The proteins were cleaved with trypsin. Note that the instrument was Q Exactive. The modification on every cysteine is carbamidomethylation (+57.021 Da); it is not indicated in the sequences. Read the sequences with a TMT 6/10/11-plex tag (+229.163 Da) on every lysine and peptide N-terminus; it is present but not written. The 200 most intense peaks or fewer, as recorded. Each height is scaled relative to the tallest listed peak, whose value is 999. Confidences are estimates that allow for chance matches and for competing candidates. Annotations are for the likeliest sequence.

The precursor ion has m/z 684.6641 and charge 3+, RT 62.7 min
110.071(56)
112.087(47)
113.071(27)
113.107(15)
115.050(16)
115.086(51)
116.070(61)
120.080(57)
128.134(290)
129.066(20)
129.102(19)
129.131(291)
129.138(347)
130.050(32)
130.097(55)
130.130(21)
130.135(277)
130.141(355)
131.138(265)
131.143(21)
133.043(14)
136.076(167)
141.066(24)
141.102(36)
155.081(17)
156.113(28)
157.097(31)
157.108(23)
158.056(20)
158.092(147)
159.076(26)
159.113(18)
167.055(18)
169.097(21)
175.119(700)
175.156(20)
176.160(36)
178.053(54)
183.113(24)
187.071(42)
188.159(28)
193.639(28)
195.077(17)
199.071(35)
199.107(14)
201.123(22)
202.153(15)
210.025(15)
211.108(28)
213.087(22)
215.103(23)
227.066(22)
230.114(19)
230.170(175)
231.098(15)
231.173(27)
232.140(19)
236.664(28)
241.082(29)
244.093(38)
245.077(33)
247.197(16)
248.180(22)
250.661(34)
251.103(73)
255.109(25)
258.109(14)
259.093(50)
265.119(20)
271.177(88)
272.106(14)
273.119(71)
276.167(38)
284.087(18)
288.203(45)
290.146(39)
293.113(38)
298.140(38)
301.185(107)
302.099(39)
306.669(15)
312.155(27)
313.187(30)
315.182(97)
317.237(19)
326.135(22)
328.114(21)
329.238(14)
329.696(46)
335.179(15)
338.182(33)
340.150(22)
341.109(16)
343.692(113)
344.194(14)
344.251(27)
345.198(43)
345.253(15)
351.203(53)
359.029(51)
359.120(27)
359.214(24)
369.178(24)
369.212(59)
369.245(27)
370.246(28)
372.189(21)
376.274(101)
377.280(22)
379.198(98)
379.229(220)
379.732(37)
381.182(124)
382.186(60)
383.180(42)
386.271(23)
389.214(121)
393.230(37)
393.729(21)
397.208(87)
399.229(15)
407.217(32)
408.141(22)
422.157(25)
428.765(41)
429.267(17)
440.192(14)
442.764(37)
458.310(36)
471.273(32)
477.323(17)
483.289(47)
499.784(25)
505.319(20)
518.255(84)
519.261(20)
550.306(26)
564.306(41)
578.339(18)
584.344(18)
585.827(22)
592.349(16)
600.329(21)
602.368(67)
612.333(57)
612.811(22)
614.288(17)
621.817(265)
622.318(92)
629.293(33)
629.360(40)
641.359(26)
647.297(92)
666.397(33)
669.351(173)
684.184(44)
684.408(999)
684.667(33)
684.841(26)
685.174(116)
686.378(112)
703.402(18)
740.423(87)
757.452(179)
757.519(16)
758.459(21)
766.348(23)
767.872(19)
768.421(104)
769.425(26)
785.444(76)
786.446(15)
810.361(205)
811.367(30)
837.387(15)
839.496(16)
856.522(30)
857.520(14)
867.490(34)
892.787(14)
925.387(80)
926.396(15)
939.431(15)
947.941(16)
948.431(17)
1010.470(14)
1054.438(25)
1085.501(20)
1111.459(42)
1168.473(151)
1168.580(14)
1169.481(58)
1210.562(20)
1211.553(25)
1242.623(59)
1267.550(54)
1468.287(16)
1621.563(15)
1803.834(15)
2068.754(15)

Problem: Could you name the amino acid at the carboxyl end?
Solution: Arginine, written R.

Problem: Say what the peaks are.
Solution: 175.119 [y1 +R]; 290.146 [y2 +D]; 389.214 [y3 +V]; 518.255 [y4 +E]; 647.297 [y5 +E]; 810.361 [y6 +Y]; 925.387 [y7 +D]; 1054.438 [y8 +E]; 1111.459 [y9 +G]; 1168.473 [y10 +G]; 1267.550 [y11 +V]; 386.271 [b1 +R]; 193.639 [b1²⁺]; 250.661 [b2²⁺ +N]; 629.360 [b3 +E]; 315.182 [b3²⁺]; 686.378 [b4 +G]; 343.692 [b4²⁺]; 785.444 [b5 +V]; 393.230 [b5²⁺]; 442.764 [b6²⁺ +V]; 471.273 [b7²⁺ +G]; 499.784 [b8²⁺ +G]; 564.306 [b9²⁺ +E]; 1242.623 [b10 +D]; 621.817 [b10²⁺]; 767.872 [b12²⁺ +YE]; 939.431 [b15²⁺ +EVD]; 157.108 [y1-H2O]; 158.092 [y1-NH3]; 273.119 [y2-NH3]; 372.189 [y3-NH3]; 629.293 [y5-H2O]; 483.289 [b2-NH3]; 612.333 [b3-NH3]; 306.669 [b3-NH3²⁺]; 669.351 [b4-NH3]; 335.179 [b4-NH3²⁺]; 768.421 [b5-NH3]; 867.490 [b6-NH3]; 612.811 [b10-H2O²⁺]; 757.452 [a5]; 684.667 [precursor³⁺]; 115.050 [internal GG]; 129.102 [internal GV-CO]; 157.097 [internal GV]; 159.076 [internal EG-CO]; 187.071 [internal EG]; 215.103 [internal VD]; 227.066 [internal ED-H2O]; 231.098 [internal EE-CO]; 241.082 [internal EE-H2O]; 244.093 [internal NE]; 245.077 [internal ED]; 259.093 [internal EE]; 265.119 [internal YE-CO]; 284.087 [internal GED-H2O]; 293.113 [internal YE]; 302.099 [internal GED]; 313.187 [internal GVVG]; 359.120 [internal GGED]; 408.141 [internal EDY]; 422.157 [internal YEE]; 112.087 [R-NH3 immonium]; 136.076 [Y immonium]; 230.170 [intact tag]; 128.134 [reporter ion]; 129.131 [reporter ion]; 129.138 [reporter ion]; 130.130 [reporter ion]; 130.135 [reporter ion]; 130.141 [reporter ion]; 131.138 [reporter ion]; 131.143 [reporter ion]; 231.173 [intact tag+i]; 344.194 [b4²⁺+i]; 393.729 [b5²⁺+i]; 519.261 [y4+i]; 622.318 [b10²⁺+i]; 758.459 [a5+i]; 769.425 [b5-NH3+i]; 786.446 [b5+i]; 811.367 [y6+i]; 926.396 [y7+i]; 1169.481 [y10+i]

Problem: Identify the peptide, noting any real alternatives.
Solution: RNEGVVGGEDYEEVDR [99%]

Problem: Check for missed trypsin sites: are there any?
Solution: The peptide has 1, after R1.

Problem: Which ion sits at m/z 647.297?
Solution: The peak at m/z 647.297 comes from y5, that is, the last 5 residues (EEVDR), charge 1+.